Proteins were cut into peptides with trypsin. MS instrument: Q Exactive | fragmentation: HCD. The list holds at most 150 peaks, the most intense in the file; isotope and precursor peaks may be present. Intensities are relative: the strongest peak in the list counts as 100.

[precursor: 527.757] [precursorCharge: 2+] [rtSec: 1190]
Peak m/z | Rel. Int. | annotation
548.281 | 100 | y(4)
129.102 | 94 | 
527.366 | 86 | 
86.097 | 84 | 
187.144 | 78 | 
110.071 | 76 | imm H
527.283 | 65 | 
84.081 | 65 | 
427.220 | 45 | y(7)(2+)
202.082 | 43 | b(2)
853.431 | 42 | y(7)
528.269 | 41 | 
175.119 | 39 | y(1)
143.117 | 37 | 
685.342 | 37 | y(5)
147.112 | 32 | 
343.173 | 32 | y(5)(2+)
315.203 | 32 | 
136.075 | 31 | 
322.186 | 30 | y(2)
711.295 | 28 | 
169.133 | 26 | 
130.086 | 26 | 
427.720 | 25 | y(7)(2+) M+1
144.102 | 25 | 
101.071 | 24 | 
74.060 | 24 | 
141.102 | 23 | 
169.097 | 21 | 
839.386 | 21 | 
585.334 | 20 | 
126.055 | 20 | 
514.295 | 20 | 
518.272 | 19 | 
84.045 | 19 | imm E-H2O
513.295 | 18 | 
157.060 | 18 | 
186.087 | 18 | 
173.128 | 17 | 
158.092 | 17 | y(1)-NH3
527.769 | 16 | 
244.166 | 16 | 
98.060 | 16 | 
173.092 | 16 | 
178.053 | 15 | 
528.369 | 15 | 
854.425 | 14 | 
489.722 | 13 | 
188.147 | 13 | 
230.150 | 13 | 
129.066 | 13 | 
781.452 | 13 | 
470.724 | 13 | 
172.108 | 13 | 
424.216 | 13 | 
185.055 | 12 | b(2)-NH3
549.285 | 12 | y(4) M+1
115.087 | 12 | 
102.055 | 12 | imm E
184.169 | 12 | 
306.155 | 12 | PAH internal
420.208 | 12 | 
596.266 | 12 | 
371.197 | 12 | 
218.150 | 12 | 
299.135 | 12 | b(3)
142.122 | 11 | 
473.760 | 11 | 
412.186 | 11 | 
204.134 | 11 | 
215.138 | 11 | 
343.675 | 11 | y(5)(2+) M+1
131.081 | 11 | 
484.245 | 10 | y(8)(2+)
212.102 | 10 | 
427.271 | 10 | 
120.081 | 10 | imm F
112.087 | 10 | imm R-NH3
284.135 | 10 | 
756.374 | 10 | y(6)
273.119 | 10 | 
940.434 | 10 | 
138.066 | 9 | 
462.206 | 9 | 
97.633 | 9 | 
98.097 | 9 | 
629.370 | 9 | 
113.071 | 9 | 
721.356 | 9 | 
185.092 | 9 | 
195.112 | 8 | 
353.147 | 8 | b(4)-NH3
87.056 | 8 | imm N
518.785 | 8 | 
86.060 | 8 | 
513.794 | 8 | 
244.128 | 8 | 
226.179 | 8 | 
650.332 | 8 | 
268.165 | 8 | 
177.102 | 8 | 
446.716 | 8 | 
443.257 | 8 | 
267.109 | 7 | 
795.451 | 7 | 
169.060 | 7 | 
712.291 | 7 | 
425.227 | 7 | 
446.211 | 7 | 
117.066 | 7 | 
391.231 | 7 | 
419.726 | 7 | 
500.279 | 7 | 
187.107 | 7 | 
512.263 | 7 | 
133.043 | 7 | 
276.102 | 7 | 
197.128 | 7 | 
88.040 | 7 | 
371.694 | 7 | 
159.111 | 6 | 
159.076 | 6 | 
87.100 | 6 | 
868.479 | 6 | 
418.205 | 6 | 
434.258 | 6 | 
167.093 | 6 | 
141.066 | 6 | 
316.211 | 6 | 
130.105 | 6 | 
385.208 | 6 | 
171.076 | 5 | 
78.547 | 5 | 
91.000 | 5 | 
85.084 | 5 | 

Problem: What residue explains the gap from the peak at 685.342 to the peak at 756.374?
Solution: Gap of 71.032 observed, consistent with residue mass 71.037 for alanine (A).

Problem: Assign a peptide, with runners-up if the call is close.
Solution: SNPAHPEFR
Conf.: 0.99
Alternatives: -